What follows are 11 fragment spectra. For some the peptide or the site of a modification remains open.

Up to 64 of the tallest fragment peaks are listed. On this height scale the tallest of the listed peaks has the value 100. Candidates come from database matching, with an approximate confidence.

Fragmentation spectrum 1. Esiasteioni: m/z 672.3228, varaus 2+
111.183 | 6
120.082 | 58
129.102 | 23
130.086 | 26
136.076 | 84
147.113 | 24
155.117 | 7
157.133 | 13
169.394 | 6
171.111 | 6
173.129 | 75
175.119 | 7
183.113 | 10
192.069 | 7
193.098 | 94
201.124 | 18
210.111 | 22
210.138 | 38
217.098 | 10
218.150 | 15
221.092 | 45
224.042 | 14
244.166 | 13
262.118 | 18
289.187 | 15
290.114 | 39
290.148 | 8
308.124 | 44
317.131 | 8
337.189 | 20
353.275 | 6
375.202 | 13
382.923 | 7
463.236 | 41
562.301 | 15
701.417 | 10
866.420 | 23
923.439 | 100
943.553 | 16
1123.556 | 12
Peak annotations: 147.11 is y1, 218.15 is y2, 289.19 is y3, 463.24 is y4, 562.30 is y5, 866.42 is y7, 923.44 is y8, 1123.56 is y10, 221.09 is b2, 308.12 is b3, 129.10 is y1-H2O, 130.09 is y1-NH3, 201.12 is y2-NH3, 290.11 is b3-H2O, 193.10 is a2, 171.11 is internal LG, 290.15 is internal W[+3.9949]V, 136.08 is Imm-Y
Peptide candidates:
1. GYSLGNW[+3.9949]VC[+71.0371]AAK (0.40)
2. another sequence or form (0.60)

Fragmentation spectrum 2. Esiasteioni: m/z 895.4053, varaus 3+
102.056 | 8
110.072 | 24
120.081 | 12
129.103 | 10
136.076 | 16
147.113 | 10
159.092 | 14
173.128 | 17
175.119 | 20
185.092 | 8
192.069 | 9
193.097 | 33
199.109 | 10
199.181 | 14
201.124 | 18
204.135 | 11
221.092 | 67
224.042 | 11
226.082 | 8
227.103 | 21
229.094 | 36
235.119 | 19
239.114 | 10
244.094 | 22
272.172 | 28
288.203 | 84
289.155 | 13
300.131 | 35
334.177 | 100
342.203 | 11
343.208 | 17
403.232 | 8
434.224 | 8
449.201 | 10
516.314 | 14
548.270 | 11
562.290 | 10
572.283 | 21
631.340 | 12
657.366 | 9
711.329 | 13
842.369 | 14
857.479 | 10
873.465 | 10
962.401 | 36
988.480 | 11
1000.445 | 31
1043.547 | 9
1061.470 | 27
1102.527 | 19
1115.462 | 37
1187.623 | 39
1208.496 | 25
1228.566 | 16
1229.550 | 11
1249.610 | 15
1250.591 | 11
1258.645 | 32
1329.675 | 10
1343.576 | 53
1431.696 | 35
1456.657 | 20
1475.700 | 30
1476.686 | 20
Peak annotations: 175.12 is y1, 288.20 is y2, 403.23 is y3, 516.31 is y4, 631.34 is y5, 873.47 is y7, 988.48 is y8, 1102.53 is y9, 1249.61 is y10, 1475.70 is y12, 239.11 is b2, 572.28 is b5, 962.40 is b8, 1061.47 is b9, 1208.50 is b10, 334.18 is internal SFV, 342.20 is internal IDI, 102.06 is Imm-E, 110.07 is Imm-H, 120.08 is Imm-F
Peptide candidates:
1. HTSFVSC[+71.0371]EVM[+15.9949]PEFNDEIDIDIR with an M+1 precursor (0.90)
From protein: Peptide chain release factor 2 (prfB, P28367)
Location: 213-234
Species: Bacillus subtilis

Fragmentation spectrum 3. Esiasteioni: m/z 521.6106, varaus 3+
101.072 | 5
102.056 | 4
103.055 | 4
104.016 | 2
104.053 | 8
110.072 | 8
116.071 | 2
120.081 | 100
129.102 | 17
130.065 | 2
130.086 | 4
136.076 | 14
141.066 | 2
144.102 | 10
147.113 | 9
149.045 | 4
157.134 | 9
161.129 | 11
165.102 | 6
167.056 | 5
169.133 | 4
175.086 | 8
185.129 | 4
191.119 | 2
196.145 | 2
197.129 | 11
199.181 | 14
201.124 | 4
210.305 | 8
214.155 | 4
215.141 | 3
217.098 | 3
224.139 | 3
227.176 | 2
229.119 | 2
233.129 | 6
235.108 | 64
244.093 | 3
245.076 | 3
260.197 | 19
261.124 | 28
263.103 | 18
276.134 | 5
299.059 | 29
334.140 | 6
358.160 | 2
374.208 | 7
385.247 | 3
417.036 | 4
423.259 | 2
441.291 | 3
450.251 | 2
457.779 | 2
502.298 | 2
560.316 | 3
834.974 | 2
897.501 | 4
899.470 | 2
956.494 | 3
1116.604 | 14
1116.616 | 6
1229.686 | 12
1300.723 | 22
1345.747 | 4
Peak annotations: 147.11 is y1, 260.20 is y2, 457.78 is y7 2+, 1116.60 is y9, 1229.69 is y10, 1300.72 is y11, 263.10 is b2, 334.14 is b3, 129.10 is y1-H2O, 130.09 is y1-NH3, 235.11 is a2, 157.13 is internal AL-CO, 185.13 is internal AL, 201.12 is internal LS, 244.09 is internal DQ, 101.07 is Imm-Q, 120.08 is Imm-F
Peptide candidates:
1. DFALSDQIR(me)DQLK (0.50)
2. DFALSDQIRD(me)QLK (0.35)
3. another sequence or form (0.15)
The fragments leave the site open.

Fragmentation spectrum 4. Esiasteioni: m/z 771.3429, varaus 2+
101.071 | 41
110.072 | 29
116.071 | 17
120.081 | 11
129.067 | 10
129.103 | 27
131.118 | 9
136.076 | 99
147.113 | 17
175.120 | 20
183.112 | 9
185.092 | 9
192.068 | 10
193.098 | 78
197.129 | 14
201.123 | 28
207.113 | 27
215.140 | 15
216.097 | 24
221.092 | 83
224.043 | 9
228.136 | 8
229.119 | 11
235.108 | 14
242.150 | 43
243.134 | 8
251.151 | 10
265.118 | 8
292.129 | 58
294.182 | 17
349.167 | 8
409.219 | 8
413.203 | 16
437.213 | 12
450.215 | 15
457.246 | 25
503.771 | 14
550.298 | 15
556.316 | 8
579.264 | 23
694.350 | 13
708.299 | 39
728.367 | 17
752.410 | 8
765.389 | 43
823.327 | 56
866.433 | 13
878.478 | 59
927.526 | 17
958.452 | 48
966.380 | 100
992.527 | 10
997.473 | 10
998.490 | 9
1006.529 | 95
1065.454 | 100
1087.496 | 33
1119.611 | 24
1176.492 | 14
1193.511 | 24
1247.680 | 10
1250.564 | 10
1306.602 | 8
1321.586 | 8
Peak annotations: 147.11 is y1, 294.18 is y2, 457.25 is y3, 556.32 is y4, 728.37 is y6, 958.45 is y8, 1087.50 is y9, 1250.56 is y10, 1321.59 is y11, 221.09 is b2, 292.13 is b3, 129.10 is y1-H2O, 193.10 is a2, 120.08 is Imm-F, 136.08 is Imm-Y
Peptide candidates:
1. GYAYESE(me)GDVYFK (0.85)
2. another sequence or form (0.15)
From protein: Cysteine--tRNA ligase (cysS, Q06752)
Location: 133-145
Species: Bacillus subtilis

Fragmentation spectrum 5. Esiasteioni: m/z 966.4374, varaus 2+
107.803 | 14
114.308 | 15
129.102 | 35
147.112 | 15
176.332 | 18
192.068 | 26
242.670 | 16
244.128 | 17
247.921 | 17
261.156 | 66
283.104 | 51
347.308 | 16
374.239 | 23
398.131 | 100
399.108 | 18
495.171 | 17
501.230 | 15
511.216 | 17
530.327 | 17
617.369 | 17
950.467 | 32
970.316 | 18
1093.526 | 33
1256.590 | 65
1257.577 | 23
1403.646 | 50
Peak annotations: 147.11 is y1, 261.16 is y2, 374.24 is y3, 530.33 is y5, 617.37 is y6, 950.47 is y9, 1093.53 is y10, 1256.59 is y11, 1403.65 is y12, 129.10 is y1-H2O, 244.13 is y2-NH3, 283.10 is b3-H2O, 398.13 is b4-H2O, 399.11 is b4-NH3, 511.22 is b5-H2O
Peptide candidates:
1. EGNDLFYE(me)MSDSGVINK (0.90)
From protein: ATP synthase subunit beta (atpD, P37809)
Location: 194-210
Species: Bacillus subtilis

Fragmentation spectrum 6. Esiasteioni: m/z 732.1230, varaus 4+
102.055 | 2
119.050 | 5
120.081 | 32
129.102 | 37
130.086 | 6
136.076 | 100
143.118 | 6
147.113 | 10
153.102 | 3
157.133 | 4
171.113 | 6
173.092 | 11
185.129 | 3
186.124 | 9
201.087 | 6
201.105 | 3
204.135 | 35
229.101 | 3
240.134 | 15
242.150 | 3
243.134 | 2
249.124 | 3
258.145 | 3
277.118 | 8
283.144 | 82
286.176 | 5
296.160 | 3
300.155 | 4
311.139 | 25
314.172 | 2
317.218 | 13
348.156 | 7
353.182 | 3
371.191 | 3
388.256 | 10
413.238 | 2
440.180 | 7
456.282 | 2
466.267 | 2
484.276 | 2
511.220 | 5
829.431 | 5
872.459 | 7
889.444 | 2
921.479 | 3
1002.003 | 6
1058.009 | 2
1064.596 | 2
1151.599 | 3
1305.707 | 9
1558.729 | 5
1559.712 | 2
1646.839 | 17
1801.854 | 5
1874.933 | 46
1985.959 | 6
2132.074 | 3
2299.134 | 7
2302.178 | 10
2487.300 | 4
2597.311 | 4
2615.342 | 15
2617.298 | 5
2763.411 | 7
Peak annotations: 147.11 is y1, 204.14 is y2, 317.22 is y3, 388.26 is y4, 1305.71 is y12, 1646.84 is y15, 889.44 is y16 2+, 1874.93 is y17, 2132.07 is y19, 2302.18 is y21, 1151.60 is y21 2+, 829.43 is y23 3+, 2615.34 is y24, 872.46 is y24 3+, 921.48 is y25 3+, 311.14 is b2, 440.18 is b3, 511.22 is b4, 129.10 is y1-H2O, 130.09 is y1-NH3, 186.12 is y2-H2O, 2597.31 is y24-H2O, 283.14 is a2, 143.12 is internal LG-CO, 157.13 is internal AL-CO, 171.11 is internal LG, 173.09 is internal EA-CO, 185.13 is internal AL, 201.09 is internal EA, 201.11 is internal PM-CO, 229.10 is internal PM, 240.13 is internal EK-H2O, 242.15 is internal ALG, 243.13 is internal LE, 249.12 is internal FE-CO, 258.15 is internal EK, 277.12 is internal FE, 296.16 is internal EAL-H2O, 300.16 is internal GLE, 314.17 is internal EAL, 348.16 is internal FEA, 371.19 is internal EALG, 413.24 is internal LGLE, 102.06 is Imm-E, 120.08 is Imm-F, 136.08 is Imm-Y
Peptide candidates:
1. YFEALGLEKPMPEDGYRGE(me)DIIAIGK (0.35)
2. YFEALGLEKPMPEDGYR(me)GEDIIAIGK (0.25)
3. YFEALGLEKPMPEDGYRGED(me)IIAIGK (0.20)
4. another sequence or form (0.20)
The fragments leave the site open.

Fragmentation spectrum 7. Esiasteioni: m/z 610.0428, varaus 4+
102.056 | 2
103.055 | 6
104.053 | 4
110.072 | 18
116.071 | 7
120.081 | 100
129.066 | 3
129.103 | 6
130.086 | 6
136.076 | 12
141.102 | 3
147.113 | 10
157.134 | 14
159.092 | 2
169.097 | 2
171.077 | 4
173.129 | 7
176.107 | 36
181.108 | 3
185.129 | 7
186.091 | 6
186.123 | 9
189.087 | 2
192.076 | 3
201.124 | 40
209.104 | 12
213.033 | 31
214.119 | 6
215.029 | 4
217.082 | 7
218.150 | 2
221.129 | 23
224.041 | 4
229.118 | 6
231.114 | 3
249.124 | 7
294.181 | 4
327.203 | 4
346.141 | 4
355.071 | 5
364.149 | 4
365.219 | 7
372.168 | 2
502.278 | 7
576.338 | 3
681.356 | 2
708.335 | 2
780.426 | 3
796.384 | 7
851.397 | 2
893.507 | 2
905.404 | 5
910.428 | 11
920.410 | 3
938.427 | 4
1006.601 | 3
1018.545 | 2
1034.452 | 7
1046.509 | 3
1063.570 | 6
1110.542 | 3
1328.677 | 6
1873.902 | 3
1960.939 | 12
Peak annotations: 147.11 is y1, 294.18 is y2, 365.22 is y3, 502.28 is y4, 796.38 is y6, 910.43 is y7, 1110.54 is y9, 1873.90 is y15, 1960.94 is y16, 249.12 is b2, 364.15 is b3, 129.10 is y1-H2O, 130.09 is y1-NH3, 231.11 is b2-H2O, 346.14 is b3-H2O, 221.13 is a2, 173.13 is internal IS-CO, 181.11 is internal HA-CO, 189.09 is internal TD-CO, 201.12 is internal IS, 209.10 is internal HA, 217.08 is internal TD, 229.12 is internal DI, 372.17 is internal YHA, 104.05 is Imm-M, 110.07 is Imm-H, 120.08 is Imm-F, 136.08 is Imm-Y
Peptide candidates:
1. FTDISSYRDVE(me)SLNMYHAFK (0.40)
2. FTDISSYR(me)DVESLNMYHAFK (0.30)
3. FTDISSYRD(me)VESLNMYHAFK (0.20)
4. another sequence or form (0.10)
The fragments leave the site open.
From protein: Trehalose-6-phosphate hydrolase (treA, P39795)
Location: 377-396
Species: Bacillus subtilis

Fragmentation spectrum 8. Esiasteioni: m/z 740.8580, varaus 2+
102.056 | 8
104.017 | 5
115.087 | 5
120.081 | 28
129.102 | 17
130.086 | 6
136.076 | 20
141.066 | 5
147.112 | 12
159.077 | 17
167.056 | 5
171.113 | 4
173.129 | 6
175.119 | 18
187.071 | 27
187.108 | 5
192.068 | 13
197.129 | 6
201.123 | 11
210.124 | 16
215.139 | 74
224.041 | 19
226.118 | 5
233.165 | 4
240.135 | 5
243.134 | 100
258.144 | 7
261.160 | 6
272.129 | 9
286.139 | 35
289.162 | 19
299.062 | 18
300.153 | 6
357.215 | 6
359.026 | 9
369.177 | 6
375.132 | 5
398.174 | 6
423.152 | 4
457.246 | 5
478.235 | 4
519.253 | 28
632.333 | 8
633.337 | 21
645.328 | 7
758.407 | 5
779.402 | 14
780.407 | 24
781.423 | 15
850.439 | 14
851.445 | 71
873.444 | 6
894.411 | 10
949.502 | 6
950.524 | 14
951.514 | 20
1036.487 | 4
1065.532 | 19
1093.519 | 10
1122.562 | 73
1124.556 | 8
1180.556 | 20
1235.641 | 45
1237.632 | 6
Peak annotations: 147.11 is y1, 457.25 is y3, 645.33 is y5, 758.41 is y6, 873.44 is y7, 1036.49 is y8, 1093.52 is y9, 1180.56 is y10, 187.07 is b2, 300.15 is b3, 129.10 is y1-H2O, 130.09 is y1-NH3, 369.18 is b4-H2O, 159.08 is a2, 102.06 is Imm-E, 120.08 is Imm-F, 136.08 is Imm-Y
Peptide candidates:
1. GELSGYDITSYFK with an M+1 precursor (0.98)
From protein: Negative transcriptional regulator PadR (padR, P94443)
Location: 15-27
Species: Bacillus subtilis

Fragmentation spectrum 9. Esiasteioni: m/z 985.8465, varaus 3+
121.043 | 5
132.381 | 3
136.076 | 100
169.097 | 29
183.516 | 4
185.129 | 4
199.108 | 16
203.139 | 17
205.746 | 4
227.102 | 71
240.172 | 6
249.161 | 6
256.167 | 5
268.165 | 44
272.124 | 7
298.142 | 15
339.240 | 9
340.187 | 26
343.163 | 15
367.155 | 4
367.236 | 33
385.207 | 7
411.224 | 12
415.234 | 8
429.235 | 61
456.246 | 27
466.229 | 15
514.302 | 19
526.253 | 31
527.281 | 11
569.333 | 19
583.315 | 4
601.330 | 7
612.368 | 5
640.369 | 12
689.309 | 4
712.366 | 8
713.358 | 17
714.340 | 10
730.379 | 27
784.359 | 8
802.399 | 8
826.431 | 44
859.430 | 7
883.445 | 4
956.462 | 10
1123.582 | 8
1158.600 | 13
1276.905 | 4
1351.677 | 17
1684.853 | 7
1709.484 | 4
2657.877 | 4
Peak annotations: 203.14 is y2, 429.24 is y4, 1158.60 is y11, 185.13 is b2, 256.17 is b3, 385.21 is b4, 456.25 is b5, 569.33 is b6, 640.37 is b7, 826.43 is b9, 1123.58 is b12, 1351.68 is b14, 1684.85 is b17, 411.22 is y4-H2O, 169.10 is internal PA, 199.11 is internal EP-CO, 227.10 is internal EP, 268.17 is internal GIP, 272.12 is internal AAE, 298.14 is internal EPA, 340.19 is internal PEL, 343.16 is internal AAEA, 367.24 is internal PAVV, 514.30 is internal PAVVF, 526.25 is internal PAEID, 136.08 is Imm-Y
Peptide candidates:
1. IAAEAIAGEPAEIDYLGIPAVVFSEPELA (0.90)
From protein: Dihydrolipoyl dehydrogenase (pdhD, P21880)
Location: 332-360
Species: Bacillus subtilis

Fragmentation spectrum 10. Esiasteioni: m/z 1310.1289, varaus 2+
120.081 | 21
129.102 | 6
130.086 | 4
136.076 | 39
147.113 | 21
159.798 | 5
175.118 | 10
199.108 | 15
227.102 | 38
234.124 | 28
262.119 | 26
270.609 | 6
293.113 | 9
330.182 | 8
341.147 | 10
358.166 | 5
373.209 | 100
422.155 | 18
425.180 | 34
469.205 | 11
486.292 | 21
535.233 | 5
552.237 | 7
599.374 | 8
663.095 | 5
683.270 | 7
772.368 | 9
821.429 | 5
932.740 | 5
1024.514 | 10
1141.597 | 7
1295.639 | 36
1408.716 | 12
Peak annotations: 147.11 is y1, 373.21 is y3, 486.29 is y4, 599.37 is y5, 1295.64 is y11, 1408.72 is y12, 262.12 is b2, 425.18 is b3, 683.27 is b5, 129.10 is y1-H2O, 130.09 is y1-NH3, 1024.51 is y17-NH3 2+, 234.12 is a2, 199.11 is internal PE-CO, 227.10 is internal PE, 293.11 is internal YE, 422.16 is internal YEE, 120.08 is Imm-F, 136.08 is Imm-Y
Peptide candidates:
1. NFYEELNNWIGDVFYDILPEK with an M+1 precursor (0.90)
From protein: Probable ATP-dependent helicase YpvA (ypvA, P50831)
Location: 15-35
Species: Bacillus subtilis

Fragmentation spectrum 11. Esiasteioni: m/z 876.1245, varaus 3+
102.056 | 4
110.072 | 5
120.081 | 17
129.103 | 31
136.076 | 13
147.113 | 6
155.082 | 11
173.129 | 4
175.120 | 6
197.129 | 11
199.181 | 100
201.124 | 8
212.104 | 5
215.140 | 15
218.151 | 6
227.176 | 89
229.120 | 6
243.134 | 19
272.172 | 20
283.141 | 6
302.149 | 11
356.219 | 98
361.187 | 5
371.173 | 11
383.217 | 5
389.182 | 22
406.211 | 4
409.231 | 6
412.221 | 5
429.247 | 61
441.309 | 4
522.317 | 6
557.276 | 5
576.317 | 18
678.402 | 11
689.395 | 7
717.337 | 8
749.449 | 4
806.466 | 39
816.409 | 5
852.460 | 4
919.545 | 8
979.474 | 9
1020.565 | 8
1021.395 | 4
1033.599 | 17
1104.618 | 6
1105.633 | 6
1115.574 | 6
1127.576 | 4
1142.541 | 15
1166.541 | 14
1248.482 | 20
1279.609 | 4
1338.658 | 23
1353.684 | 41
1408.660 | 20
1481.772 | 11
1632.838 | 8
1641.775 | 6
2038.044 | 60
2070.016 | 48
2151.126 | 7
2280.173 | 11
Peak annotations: 175.12 is y1, 272.17 is y2, 409.23 is y3, 522.32 is y4, 678.40 is y6, 749.45 is y7, 806.47 is y8, 919.55 is y9, 1033.60 is y10, 1104.62 is y11, 1166.54 is b10, 1279.61 is b11, 1408.66 is b12, 102.06 is Imm-E, 110.07 is Imm-H, 136.08 is Imm-Y
Peptide candidates:
1. KLEGISYDEMLELANLGAGVLHPR with an M+1 precursor (0.75)
2. another sequence or form (0.25)

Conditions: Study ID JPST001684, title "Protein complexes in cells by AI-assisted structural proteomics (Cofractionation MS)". The origin of the sample is Bacillus subtilis subsp. subtilis str. 168. Peptides were produced with trypsin as the protease. Instrument for these spectra: Q Exactive.